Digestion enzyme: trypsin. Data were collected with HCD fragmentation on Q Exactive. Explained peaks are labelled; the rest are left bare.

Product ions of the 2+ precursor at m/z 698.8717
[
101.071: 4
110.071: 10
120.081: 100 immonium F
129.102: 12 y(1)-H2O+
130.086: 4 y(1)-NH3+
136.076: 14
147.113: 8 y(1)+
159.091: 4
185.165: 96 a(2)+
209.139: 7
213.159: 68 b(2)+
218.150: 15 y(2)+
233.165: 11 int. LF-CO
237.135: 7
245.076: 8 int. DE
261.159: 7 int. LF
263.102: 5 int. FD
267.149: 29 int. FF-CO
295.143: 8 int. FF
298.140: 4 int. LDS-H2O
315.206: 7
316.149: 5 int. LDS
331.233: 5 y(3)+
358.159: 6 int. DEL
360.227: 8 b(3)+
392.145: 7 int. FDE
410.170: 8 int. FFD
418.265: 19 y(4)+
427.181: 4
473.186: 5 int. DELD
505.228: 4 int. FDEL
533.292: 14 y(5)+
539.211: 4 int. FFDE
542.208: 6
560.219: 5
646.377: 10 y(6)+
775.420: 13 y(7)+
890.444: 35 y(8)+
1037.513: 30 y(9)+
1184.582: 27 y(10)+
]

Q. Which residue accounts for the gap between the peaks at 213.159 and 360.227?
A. The distance between the peaks is 147.068, which fits the residue mass of phenylalanine (F), 147.068.

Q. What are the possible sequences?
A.
#1 VLFFDELDSIAK [confident]

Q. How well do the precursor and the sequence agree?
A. The deviation from the calculated m/z of 698.8716 is +0.2 ppm.